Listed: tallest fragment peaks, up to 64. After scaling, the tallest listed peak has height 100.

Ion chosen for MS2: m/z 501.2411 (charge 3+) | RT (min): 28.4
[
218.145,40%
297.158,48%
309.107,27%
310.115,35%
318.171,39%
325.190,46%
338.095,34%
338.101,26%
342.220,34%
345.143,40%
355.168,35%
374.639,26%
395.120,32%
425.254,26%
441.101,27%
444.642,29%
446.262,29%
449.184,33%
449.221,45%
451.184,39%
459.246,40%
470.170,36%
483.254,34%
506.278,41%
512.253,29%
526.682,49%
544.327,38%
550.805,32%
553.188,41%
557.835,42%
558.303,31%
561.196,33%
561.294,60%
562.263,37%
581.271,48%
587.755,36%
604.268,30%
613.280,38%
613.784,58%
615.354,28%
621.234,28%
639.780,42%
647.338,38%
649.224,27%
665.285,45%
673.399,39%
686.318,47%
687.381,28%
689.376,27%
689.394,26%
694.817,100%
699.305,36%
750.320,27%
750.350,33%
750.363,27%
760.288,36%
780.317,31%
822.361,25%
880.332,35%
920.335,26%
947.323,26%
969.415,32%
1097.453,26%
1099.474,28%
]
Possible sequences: {"LYKEDEYDLDAK": "fairly confident, 90%"}
Mods: none
Elemental formula: C67H100N14O25
Monoisotopic mass: 1500.6984 Da
Precursor mass error: +2.0 ppm
Matched intensity: 15%
Backbone bonds with an ion: 5 of 11
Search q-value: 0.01
Stretches of unproven order: E4-Y7, L9-K12
Ions assigned: y4 at 446.262 | y5 at 561.294 | y9 at 1097.453 | y10^2 at 613.280 | y11^2 at 694.817 | y10-18^2 at 604.268 | y10^2 13C at 613.784

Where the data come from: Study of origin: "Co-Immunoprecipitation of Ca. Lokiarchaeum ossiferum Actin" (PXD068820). Species sampled: Candidatus Lokiarchaeum ossiferum. The study asks which proteins interact with the archaeal actin homologue (Lokiactin) in the Asgard archaeon Candidatus Lokiarchaeum ossiferum, as part of work on actin-dependent protrusion dynamics and crawling motility. Formaldehyde-crosslinked enrichment cultures were lysed, and Lokiactin complexes were immunoprecipitated with an anti-Lokiactin antibody, with IgG beads as the negative control, in replicate pull-downs. Recorded for this sample: material: formaldehyde-crosslinked cell lysate; treatment: anti-Lokiactin antibody pull-down; extract: immunoprecipitation, on-bead digest. Proteins were digested with trypsin. Run on timsTOF HT.